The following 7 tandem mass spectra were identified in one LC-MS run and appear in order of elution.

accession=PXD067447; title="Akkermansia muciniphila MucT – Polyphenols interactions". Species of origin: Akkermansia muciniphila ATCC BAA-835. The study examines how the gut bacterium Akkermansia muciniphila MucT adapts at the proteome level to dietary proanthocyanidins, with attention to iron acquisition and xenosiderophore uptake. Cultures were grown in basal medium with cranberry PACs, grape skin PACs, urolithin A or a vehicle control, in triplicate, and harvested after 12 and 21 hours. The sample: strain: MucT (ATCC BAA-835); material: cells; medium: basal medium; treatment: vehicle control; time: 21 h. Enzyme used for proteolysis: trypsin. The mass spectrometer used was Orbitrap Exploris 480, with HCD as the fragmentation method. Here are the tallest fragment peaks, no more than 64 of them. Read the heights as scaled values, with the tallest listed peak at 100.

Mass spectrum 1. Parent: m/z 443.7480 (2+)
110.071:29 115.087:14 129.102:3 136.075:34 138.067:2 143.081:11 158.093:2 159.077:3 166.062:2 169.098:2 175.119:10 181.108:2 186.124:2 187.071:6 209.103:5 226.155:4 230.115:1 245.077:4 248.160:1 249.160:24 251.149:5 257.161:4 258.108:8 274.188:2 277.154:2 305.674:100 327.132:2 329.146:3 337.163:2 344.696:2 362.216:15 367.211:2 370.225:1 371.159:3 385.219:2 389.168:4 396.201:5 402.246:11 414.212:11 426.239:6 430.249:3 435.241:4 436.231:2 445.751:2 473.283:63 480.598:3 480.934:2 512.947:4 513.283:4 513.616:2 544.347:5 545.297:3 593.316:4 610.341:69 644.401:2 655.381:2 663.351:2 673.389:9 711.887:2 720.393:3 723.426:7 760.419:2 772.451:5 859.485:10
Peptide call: YLHAQVR, very high, 99%
Modified residues: none
Chemical formula: C40H63N13O10
Mass error: -0.7 ppm
Observed mass: 885.481 Da
Order not fixed by the main ion series: none
Interpreted peaks:
imm(H) 110.071
imm(Y) 136.075
y1-NH3 158.093
y1 175.119
HA-CO internal 181.108
HA internal 209.103
a2 249.160
LH internal 251.149
y2-NH3 257.161
y2 274.188
b2 277.154
y5 2+ 305.674
HAQ internal 337.163
y6 2+ 362.216
y3-NH3 385.219
b3-H2O 396.201
y3 402.246
b3 414.212
HAQV internal 436.231
y4 473.283
y5-NH3 593.316
y5 610.341
y6 723.426

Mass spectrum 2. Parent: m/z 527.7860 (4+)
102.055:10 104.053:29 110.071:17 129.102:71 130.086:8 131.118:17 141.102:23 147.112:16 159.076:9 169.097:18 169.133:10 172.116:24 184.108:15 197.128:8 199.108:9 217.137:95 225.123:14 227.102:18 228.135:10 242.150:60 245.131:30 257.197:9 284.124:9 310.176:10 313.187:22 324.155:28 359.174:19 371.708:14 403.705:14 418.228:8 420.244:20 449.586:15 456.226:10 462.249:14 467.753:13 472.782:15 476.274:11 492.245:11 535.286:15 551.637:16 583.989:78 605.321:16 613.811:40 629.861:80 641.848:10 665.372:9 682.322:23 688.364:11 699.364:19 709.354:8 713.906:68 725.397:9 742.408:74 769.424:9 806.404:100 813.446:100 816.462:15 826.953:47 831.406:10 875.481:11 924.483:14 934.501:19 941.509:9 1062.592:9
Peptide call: MLNPPEPAPVKKPSSPQYK, very high, 99%
Modified residues: none
Chemical formula: C96H154N24O27S
Mass error: +0.6 ppm
Observed mass: 2107.115 Da
Order not fixed by the main ion series: M1-L2, P5-E6, P7-A8, P9-V10, P16-Q17
Interpreted peaks:
imm(E) 102.055
imm(M) 104.053
y1-H2O 129.102
y1-NH3 130.086
PA-CO internal 141.102
y1 147.112
PA internal 169.097
PV-CO internal 169.133
PV internal 197.128
PE-CO internal 199.108
a2 217.137
PE internal 227.102
LN internal 228.135
b2 245.131
KK internal 257.197
y2 310.176
KPS internal 313.187
PPE internal 324.155
b3 359.174
y7 2+ 403.705
y11 3+ 420.244
b4 456.226
y8 2+ 467.753
y13 3+ 476.274
PPEPA internal 492.245
y4 535.286
y15 3+ 551.637
y16 3+ 583.989
y11 2+ 629.861
b6 682.322
y6 709.354
y13 2+ 713.906
y14-H2O 2+ 769.424
y7 806.404
y15 2+ 826.953
y16 2+ 875.481
y8 934.501
y9 1062.592

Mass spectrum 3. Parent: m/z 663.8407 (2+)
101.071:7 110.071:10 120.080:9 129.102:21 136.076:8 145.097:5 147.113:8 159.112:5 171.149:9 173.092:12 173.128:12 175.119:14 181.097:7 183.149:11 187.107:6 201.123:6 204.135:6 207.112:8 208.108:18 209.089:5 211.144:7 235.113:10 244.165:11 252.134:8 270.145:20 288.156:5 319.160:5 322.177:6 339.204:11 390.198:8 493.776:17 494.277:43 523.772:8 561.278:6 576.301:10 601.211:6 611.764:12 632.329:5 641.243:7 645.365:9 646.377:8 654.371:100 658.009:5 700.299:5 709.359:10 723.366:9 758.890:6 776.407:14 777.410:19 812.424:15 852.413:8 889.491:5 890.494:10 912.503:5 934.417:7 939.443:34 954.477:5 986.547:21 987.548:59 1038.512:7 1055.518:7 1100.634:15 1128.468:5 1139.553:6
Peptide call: VSTVSEFSVADGK picked at isotope +1, high, 90%
Modified residues: none
Chemical formula: C57H92N14O22
Observed mass: 1325.667 Da (M+1 peak)
Order not fixed by the main ion series: V1-S2, S8-V9
Interpreted peaks:
imm(F) 120.080
y1-H2O 129.102
y1 147.113
a2 159.112
b2 187.107
y2 204.135
b3-H2O 270.145
b3 288.156
y3 319.160
y4 390.198
y11-H2O 2+ 561.278
y6 576.301
y7 723.366
y8 852.413
y9 939.443
y10 1038.512
y11 1139.553
Probably co-isolated: QPIPLMENVKR/2 at m/z 662.88, with y1 175.119, b3 339.204, y5 645.365, y6 776.407, y7 889.491, y8 986.547

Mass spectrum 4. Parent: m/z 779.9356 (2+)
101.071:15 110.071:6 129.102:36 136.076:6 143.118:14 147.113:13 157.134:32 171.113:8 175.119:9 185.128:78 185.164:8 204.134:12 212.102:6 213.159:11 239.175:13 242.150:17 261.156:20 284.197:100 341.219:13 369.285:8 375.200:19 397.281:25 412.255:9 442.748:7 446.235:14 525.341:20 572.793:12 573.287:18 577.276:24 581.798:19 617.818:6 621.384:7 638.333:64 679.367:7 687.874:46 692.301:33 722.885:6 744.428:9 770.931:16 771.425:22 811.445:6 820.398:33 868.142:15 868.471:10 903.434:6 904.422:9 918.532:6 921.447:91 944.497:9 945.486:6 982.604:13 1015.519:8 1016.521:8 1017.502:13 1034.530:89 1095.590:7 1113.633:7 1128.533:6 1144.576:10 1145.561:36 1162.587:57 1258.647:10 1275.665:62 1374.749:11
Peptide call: ALVLQLTKDMANGGK, very high, 99%
Modified residues: none
Chemical formula: C67H119N19O21S
Mass error: +1.1 ppm
Observed mass: 1557.857 Da
Order not fixed by the main ion series: A1-L2
Interpreted peaks:
imm(Q) 101.071
y1-H2O 129.102
y1 147.113
a2 157.134
b2 185.128
LV-CO internal 185.164
y2 204.134
LV internal 213.159
LQ internal 242.150
y3 261.156
b3 284.197
VLQ internal 341.219
a4 369.285
y4 375.200
b4 397.281
y5 446.235
b5 525.341
y11-H2O 2+ 572.793
y11-NH3 2+ 573.287
y6 577.276
y11 2+ 581.798
y13-NH3 2+ 679.367
y13 2+ 687.874
y7 692.301
precursor-H2O 2+ 770.931
precursor-NH3 2+ 771.425
y8 820.398
y9-H2O 903.434
y9-NH3 904.422
y9 921.447
y10-H2O 1016.521
y10-NH3 1017.502
y10 1034.530
b10 1113.633
y11-H2O 1144.576
y11-NH3 1145.561
y11 1162.587
y12-NH3 1258.647
y12 1275.665
y13 1374.749

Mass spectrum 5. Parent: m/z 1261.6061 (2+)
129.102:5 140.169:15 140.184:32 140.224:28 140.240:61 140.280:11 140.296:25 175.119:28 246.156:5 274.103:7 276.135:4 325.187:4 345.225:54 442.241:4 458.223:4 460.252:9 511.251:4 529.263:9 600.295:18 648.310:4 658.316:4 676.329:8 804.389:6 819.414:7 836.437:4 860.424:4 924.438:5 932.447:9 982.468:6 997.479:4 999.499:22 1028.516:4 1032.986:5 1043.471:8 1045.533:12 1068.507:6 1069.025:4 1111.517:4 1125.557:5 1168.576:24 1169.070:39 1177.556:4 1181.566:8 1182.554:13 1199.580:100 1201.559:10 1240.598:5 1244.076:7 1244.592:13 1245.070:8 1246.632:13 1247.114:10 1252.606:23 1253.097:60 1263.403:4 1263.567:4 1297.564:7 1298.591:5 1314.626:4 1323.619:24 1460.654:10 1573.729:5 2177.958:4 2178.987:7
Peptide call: GESLAAFQQIYDAEYGYRDVAR, very high, 99%
Modified residues: none
Chemical formula: C112H164N30O37
Mass error: +4.1 ppm
Observed mass: 2521.198 Da
Order not fixed by the main ion series: G1-E2, Y11-D12, A13-E14, G16-R18
Interpreted peaks:
y1 175.119
y2 246.156
b3 274.103
FQ internal 276.135
y3 345.225
y4-H2O 442.241
b5 458.223
y4 460.252
b6-H2O 511.251
b6 529.263
b7-H2O 658.316
b7 676.329
b8 804.389
y7-NH3 819.414
y7 836.437
b9 932.447
y8-NH3 982.468
y16 2+ 997.479
y8 999.499
y17 2+ 1032.986
b10 1045.533
y18 2+ 1068.507
y9-NH3 1111.517
y20 2+ 1168.576
y20 2+ isotope 1169.070
y10-H2O 1181.566
y10-NH3 1182.554
y10 1199.580
precursor-H2O 2+ 1252.606
precursor-NH3 2+ 1253.097
b12 1323.619
y12-NH3 1460.654
y13-NH3 1573.729
b19 2177.958

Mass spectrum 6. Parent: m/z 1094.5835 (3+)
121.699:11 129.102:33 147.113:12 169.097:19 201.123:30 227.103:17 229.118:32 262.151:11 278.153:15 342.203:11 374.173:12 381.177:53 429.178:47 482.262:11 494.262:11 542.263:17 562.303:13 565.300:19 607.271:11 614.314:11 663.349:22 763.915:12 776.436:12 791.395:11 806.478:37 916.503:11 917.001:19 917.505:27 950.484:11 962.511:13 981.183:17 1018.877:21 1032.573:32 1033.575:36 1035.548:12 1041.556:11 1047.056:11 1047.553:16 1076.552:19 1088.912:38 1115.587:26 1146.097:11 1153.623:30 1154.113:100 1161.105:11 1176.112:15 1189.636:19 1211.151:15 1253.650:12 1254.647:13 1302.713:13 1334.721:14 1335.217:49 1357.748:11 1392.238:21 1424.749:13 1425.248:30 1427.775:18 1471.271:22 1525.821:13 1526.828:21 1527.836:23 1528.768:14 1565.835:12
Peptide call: EVISANPDKVAEIQGGNEKLLNWLTGQVMK, high, 90%
Modified residues: none
Chemical formula: C144H237N39O46S
Mass error: +4.9 ppm
Observed mass: 3280.729 Da
Order not fixed by the main ion series: E1-V2, S4-N6, P7-E12, I13-K19, G26-V28
Interpreted peaks:
y1-H2O 129.102
y1 147.113
a2 201.123
b2 229.118
y2 278.153
b3 342.203
b5-H2O 482.262
y5 562.303
b6 614.314
y6 663.349
y7 776.436
y8 962.511
b10-H2O 1035.548
b20 2+ 1047.056
b20 2+ isotope 1047.553
y9 1076.552
precursor-NH3 3+ 1088.912
y10 1189.636
b12 1253.650
b12 isotope 1254.647
y11 1302.713
y24 2+ 1334.721
Probably co-isolated: KLPPEAAVPEPPADIPAMEIPEFTPAVHAGLWENLPKPFR/4 at m/z 1093.83, with b8 806.478, b10 1032.573, y12 1427.775, b15 1525.821

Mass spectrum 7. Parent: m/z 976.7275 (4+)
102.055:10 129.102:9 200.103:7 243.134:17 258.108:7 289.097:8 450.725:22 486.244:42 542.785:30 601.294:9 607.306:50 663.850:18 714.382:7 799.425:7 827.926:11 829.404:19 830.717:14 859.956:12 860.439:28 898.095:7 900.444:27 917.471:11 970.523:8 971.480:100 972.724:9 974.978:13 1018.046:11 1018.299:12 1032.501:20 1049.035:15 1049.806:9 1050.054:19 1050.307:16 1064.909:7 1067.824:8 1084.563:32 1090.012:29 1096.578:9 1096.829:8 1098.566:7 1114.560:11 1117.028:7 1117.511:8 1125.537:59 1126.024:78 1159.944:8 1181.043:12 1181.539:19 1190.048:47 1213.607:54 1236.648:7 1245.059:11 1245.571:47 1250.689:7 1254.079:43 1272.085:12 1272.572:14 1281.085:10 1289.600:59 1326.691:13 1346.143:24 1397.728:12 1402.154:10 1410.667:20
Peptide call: SRLEDIDAAIELAQEADDDDLGREAVEEFARWQK, high, 90%
Modified residues: none
Chemical formula: C166H259N47O62
Mass error: +6.4 ppm
Observed mass: 3902.881 Da
Order not fixed by the main ion series: S1-D5, L21-K34
Interpreted peaks:
imm(E) 102.055
y1-H2O 129.102
AQ internal 200.103
LE internal 243.134
QE internal 258.108
b8 2+ 450.725
b9 2+ 486.244
b10 2+ 542.785
b5 601.294
b11 2+ 607.306
b12 2+ 663.850
b6 714.382
b15 2+ 827.926
b7 829.404
y14 2+ 859.956
b8 900.444
y15 2+ 917.471
b9 971.480
y16 2+ 974.978
y17 2+ 1032.501
b10 1084.563
y18 2+ 1090.012
y19-NH3 2+ 1117.028
y19 2+ 1125.537
y20-H2O 2+ 1181.043
y20-NH3 2+ 1181.539
y20 2+ 1190.048
b11 1213.607
y21-H2O 2+ 1245.059
y21-NH3 2+ 1245.571
y21 2+ 1254.079
y22-NH3 2+ 1281.085
y22 2+ 1289.600
b12 1326.691
y23 2+ 1346.143
b13 1397.728
y24-NH3 2+ 1402.154
y24 2+ 1410.667